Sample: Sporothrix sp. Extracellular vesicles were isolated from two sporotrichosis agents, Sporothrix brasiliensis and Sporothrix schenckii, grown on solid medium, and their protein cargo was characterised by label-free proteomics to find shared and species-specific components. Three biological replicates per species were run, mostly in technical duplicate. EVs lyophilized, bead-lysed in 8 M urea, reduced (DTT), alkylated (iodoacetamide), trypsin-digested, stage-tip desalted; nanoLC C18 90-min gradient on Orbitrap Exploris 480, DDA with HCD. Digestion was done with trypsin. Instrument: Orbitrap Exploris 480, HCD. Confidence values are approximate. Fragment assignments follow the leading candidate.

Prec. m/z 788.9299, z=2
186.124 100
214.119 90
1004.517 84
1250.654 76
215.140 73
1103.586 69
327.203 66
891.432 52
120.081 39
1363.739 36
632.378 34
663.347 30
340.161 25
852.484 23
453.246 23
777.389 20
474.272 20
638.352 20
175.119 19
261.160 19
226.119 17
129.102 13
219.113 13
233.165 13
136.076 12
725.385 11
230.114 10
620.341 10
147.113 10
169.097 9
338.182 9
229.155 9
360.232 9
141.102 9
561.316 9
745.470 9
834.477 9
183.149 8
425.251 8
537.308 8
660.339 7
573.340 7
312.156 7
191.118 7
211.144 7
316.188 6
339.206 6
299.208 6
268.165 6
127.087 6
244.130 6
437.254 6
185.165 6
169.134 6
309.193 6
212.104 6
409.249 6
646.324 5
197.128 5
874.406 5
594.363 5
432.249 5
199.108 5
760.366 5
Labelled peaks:
m/z 175.119: y1
m/z 338.182: y2
m/z 437.254: y3
m/z 663.347: y5
m/z 777.389: y6
m/z 891.432: y7
m/z 1004.517: y8
m/z 1103.586: y9
m/z 1250.654: y10
m/z 1363.739: y11
m/z 214.119: b2
m/z 327.203: b3
m/z 474.272: b4
m/z 573.340: b5
m/z 646.324: y5-NH3
m/z 760.366: y6-NH3
m/z 874.406: y7-NH3
m/z 309.193: b3-H2O
m/z 186.124: a2
m/z 299.208: a3
m/z 212.104: internal-NP
m/z 233.165: internal-LF-CO
m/z 261.160: internal-LF
m/z 120.081: F immonium
m/z 136.076: Y immonium
Rank 1: NVLFVINNPEVYR
Certainty: 99%
Runners-up: none close
Modified residues: none | Molecular formula: C73H113N19O20 | Precursor mass error: +2.7 ppm | Matched intensity: 63% | Bonds covered: 10 of 12 | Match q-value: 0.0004 | Neutral mass: 1575.845 Da | Order taken from the database: N1-V2, P9-E10